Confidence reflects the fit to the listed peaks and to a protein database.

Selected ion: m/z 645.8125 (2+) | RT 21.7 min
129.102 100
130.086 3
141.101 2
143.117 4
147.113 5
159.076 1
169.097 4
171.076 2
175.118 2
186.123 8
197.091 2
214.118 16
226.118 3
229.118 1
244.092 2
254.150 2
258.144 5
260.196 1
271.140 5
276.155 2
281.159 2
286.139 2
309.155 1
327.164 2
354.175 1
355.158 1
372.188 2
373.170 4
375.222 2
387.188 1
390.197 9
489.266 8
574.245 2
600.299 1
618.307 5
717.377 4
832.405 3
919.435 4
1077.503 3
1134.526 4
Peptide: (cam)-VGGTSDVEVNEK (probable)
Modifications: carbamidomethylation on the N-terminus | Error: +0.4 ppm | Explained intensity: 86% | Bond coverage: 11 of 11 | Precursor neutral mass: 1289.610 Da | Residues whose order the peaks leave open: none
Interpreted peaks: y1 147.113 | y2 276.155 | y3 390.197 | y4 489.266 | y5 618.307 | y6 717.377 | y7 832.405 | y8 919.435 | y10 1077.503 | y11 1134.526 | b2 214.118 | b3 271.140 | b4 372.188 | b6 574.245 | y1-NH3 130.086 | y2-H2O 258.144 | y3-NH3 373.170 | y5-H2O 600.299 | b4-H2O 354.175 | a1 129.102 | a2 186.123 | int. GT 159.076 | int. VE 229.118 | int. NE 244.092

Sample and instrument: Digest: trypsin. MS2 fragmentation method: HCD.